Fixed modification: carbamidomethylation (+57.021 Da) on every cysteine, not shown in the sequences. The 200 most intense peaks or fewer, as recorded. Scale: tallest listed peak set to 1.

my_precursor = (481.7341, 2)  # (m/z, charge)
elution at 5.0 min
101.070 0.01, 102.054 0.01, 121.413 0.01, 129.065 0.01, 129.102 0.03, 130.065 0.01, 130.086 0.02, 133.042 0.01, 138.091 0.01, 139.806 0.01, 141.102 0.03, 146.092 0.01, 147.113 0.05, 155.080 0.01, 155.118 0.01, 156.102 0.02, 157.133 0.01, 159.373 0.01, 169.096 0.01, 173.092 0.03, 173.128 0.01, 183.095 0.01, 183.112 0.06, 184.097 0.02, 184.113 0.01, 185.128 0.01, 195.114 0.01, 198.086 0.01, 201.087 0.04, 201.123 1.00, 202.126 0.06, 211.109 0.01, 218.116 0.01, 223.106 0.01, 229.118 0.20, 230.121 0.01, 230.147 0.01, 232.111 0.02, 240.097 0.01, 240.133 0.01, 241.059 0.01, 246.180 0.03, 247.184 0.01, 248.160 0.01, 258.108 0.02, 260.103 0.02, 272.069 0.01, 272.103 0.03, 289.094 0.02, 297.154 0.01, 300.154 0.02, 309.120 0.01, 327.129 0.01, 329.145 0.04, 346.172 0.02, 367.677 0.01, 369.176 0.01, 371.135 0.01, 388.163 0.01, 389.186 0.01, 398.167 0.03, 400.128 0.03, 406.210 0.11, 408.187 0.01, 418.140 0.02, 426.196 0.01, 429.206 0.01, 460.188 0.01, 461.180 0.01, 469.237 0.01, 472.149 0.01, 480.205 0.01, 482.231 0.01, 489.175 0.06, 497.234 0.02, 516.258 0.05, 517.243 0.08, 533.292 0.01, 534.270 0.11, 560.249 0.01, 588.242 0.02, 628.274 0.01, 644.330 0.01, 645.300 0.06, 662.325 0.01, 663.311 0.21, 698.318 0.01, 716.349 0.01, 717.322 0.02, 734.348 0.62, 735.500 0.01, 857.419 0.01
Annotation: y1 147.113 | y2 246.180 | y3 406.210 | y4 534.270 | y5 663.311 | y6 734.348 | y6^2+ 367.677 | b2 229.118 | b3 300.154 | y1-H2O 129.102 | y1-NH3 130.086 | y3-NH3 389.186 | y4-H2O 516.258 | y4-NH3 517.243 | y5-H2O 645.300 | y6-NH3 717.322 | b2-H2O 211.109 | a2 201.123 | int LA-CO 157.133 | int AE-CO 173.092 | int LA 185.128 | int AE 201.087 | int EQ-H2O 240.097 | int EQ 258.108 | int QC 289.094 | int AEQ 329.145 | int QCV 388.163 | int EQC-H2O 400.128 | int EQC 418.140 | int AEQC 489.175 | imm. Q 101.070 | imm. E 102.054 | imm. C(cam) 133.042 | a2 13C 202.126 | b2 13C 230.121 | y2 13C 247.184
Interpretation: DLAEQCVK - 99%
Modifications: only the fixed ones
Chemical formula: C39H67N11O15S
Matched intensity: 84%
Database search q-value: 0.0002
Neutral mass: 961.454 Da
Order not fixed by the main ion series: D1-L2

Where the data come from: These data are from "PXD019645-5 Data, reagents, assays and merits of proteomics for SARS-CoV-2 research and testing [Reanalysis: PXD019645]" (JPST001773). The digestion used trypsin. Mass spectrometer used: Orbitrap Fusion Lumos.